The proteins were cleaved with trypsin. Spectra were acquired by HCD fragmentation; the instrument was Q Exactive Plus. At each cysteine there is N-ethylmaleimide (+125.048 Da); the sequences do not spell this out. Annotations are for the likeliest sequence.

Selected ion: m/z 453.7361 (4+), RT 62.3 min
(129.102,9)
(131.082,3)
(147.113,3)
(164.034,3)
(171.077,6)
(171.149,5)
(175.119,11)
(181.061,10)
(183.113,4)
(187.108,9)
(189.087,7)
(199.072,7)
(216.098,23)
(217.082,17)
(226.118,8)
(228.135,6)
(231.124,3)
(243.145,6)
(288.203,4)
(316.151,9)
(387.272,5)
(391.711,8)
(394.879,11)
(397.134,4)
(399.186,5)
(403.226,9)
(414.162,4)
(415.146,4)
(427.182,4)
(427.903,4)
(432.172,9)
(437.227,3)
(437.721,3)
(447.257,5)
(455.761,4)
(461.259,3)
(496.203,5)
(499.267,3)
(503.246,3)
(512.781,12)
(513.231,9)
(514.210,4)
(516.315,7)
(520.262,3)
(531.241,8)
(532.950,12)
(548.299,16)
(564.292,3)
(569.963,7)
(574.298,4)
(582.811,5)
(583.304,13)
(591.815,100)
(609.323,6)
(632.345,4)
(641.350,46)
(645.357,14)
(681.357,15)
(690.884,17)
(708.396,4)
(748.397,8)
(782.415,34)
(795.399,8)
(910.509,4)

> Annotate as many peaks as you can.
175.119 [y1], 187.108 [internal VS], 189.087 [internal TD-CO], 199.072 [b2-NH3], 216.098 [b2], 217.082 [internal TD], 243.145 [internal NK], 288.203 [y2], 316.151 [internal TDV], 387.272 [y3], 391.711 [y6++], 394.879 [y10+++], 414.162 [b4-H2O], 415.146 [b4-NH3], 427.903 [y11+++], 432.172 [b4], 455.761 [y7++], 499.267 [y13+++], 503.246 [a5], 512.781 [y8++], 513.231 [b5-H2O], 514.210 [b5-NH3], 516.315 [y4], 531.241 [b5], 532.950 [y14+++], 548.299 [y9++], 582.811 [y10-H2O++], 583.304 [y10-NH3++], 591.815 [y10++], 632.345 [y11-H2O++], 641.350 [y11++], 645.357 [y5], 690.884 [y12++], 748.397 [y13++], 782.415 [y6], 910.509 [y7]

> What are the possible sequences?
SQTDVVSANKHEEVLR [0.99]

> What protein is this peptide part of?
Nucleoprotein TPR (Mgtor, A1Z8P9), residues 1257 to 1272.

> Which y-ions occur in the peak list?
y1, y2, y3, y4, y5, y6, y7, y8, y9, y10, y11, y12, y13 and y14.